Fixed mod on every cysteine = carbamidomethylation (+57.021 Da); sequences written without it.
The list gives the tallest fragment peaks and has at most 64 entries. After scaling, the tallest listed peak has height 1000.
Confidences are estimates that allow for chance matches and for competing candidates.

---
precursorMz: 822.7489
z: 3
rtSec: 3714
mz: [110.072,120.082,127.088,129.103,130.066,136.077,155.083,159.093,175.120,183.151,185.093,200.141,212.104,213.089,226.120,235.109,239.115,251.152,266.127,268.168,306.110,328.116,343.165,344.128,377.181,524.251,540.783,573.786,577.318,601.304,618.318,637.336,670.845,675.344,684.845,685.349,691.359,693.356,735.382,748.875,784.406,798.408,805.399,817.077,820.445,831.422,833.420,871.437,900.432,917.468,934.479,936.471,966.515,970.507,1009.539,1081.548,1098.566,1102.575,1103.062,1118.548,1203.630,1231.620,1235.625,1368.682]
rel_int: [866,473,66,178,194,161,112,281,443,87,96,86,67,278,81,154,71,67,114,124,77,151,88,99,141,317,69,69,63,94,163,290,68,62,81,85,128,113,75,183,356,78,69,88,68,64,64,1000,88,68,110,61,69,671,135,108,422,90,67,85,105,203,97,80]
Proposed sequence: DFWSLRPESLHQVSFLFSDR
Reliability: 99%
Formula: C114H164N30O32 | Calculated mass: 2465.2128 Da | Explained intensity: 69% | Backbone bonds with an ion: 12 of 19 | Protein: Catalase (CAT, P04040) | Protein positions: 184-203 | Species: Homo sapiens | Precursor neutral mass: 2465.225 Da | Order not fixed by the main ion series: D1-F2, S4-R6, P7-L10, S18-D19
Fragment ions:
110.072	imm(H)
120.082	imm(F)
159.093	imm(W)
175.120	y1
235.109	a2
251.152	internal LH
266.127	internal HQ
377.181	y3
524.251	y4
540.783	y9-18(2+)
618.318	y10(2+)
637.336	y5
684.845	b11(2+)
685.349	b11(2+)+i
735.382	y18(3+)
748.875	b12(2+)
784.406	y6
798.408	b13(2+)
805.399	b6
817.077	precursor-17(3+)
831.422	y14(2+)
871.437	y7
970.507	y8
1009.539	y17(2+)
1081.548	y9-17
1098.566	y9
1102.575	y18(2+)
1203.630	a10
1231.620	b10
1235.625	y10
1368.682	b11

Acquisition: The sample was obtained from Homo sapiens. Fragmentation type: HCD.